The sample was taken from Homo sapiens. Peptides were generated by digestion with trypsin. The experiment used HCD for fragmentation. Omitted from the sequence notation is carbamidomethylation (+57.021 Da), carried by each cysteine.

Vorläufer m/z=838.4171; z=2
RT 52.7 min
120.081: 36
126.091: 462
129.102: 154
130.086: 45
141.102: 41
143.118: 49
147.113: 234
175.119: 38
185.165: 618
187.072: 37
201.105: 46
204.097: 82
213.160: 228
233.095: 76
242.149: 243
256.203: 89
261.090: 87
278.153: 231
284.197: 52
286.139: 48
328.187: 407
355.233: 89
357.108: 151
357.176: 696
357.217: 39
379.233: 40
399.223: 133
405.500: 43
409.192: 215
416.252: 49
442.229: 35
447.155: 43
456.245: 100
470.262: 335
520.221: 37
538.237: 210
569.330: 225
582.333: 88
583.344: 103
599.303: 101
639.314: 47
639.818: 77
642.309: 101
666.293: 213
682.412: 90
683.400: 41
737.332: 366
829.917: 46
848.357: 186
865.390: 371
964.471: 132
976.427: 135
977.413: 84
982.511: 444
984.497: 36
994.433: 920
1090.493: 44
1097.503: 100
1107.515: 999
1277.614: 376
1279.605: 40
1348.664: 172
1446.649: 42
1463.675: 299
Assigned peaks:
126.091 → Imm-K(ac)-17
129.102 → y1-18
130.086 → y1-17
143.118 → Imm-K(ac)
147.113 → y1
185.165 → a2
187.072 → internal-DA
213.160 → b2
233.095 → internal-EM-28
242.149 → internal-AK[Acetyl]
256.203 → internal-K[Acetyl]L-28
261.090 → internal-EM
278.153 → y2
284.197 → internal-K[Acetyl]L
286.139 → internal-VDA
328.187 → b3
355.233 → internal-AK[Acetyl]L
357.176 → internal-DAK[Acetyl]
399.223 → b4
409.192 → y3
442.229 → internal-LEQA
456.245 → internal-VDAK[Acetyl]
470.262 → b8^2
520.221 → y4-18
538.237 → y4
569.330 → b5
639.314 → y10^2
666.293 → y5
682.412 → b6
737.332 → y6
829.917 → parent-17^2
848.357 → y7-17
865.390 → y7
976.427 → y8-18
977.413 → y8-17
994.433 → y8
1090.493 → y9-17
1107.515 → y9
1277.614 → y10
1348.664 → y11
1446.649 → y12-17
1463.675 → y12
Shortlist:
- LVDAK[Acetyl]LEQAQEMMK	0.90
Modifications: acetylation on K5
Mass error: -7.4 ppm
Share of listed intensity explained: 84%
Bond coverage: 12 of 13
Protein match: Beta-taxilin (TXLNB, Q8N3L3)
Species: Homo sapiens
Observed mass: 1674.820 Da